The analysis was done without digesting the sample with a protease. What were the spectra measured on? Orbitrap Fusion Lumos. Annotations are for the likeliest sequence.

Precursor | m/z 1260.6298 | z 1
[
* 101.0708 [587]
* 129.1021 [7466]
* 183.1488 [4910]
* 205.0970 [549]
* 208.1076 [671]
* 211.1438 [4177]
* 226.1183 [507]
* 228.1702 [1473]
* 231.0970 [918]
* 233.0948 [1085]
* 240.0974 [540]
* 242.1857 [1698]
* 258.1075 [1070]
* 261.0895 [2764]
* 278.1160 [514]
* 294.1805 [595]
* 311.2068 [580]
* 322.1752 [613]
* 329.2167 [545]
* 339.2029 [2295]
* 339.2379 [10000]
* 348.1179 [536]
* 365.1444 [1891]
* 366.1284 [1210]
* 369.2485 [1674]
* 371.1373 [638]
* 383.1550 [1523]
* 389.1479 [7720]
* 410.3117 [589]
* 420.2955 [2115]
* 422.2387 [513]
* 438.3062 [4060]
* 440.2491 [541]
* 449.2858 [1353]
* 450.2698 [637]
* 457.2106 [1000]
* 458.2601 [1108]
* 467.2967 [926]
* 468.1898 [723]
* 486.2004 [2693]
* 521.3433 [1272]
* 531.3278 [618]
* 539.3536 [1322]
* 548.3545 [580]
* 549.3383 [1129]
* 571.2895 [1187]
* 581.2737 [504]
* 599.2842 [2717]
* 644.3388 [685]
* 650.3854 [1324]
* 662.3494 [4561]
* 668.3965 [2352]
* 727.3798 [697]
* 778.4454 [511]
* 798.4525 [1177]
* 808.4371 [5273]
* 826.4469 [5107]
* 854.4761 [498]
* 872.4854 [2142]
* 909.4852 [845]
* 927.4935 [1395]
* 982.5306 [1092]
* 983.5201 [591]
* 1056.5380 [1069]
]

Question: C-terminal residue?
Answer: Tryptophan, symbol W.

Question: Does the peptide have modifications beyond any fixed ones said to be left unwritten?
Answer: Negative.

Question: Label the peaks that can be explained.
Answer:
205.0970 → y1 +W
662.3494 → y5
872.4854 → y7 +PI
261.0895 → b2 +ME
389.1479 → b3 +Q
486.2004 → b4 +P
599.2842 → b5 +I
727.3798 → b6 +K
826.4469 → b7 +V
927.4935 → b8 +T
1056.5380 → b9 +E
644.3388 → y5-H2O
854.4761 → y7-H2O
982.5306 → y8-H2O
983.5201 → y8-NH3
581.2737 → b5-H2O
808.4371 → b7-H2O
909.4852 → b8-H2O
233.0948 → a2
571.2895 → a5
798.4525 → a7
311.2068 → int(KVT-H2O)
329.2167 → int(KVT)
339.2029 → int(QPI)
339.2379 → int(PIK)
438.3062 → int(PIKV)
458.2601 → int(KVTE)
467.2967 → int(QPIK)
539.3536 → int(PIKVT)
668.3965 → int(PIKVTE)
101.0708 → Q immonium

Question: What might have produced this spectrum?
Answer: MEQPIKVTEW, probability 99%

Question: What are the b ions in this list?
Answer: b2, b3, b4, b5, b6, b7, b8 and b9.

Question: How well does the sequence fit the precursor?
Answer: The theoretical value, m/z 1260.6293, yields a relative error of +0.4 ppm.

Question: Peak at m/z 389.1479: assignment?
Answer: Assignment for m/z 389.1479: b3, i.e. the first 3 residues (MEQ), charge 1+.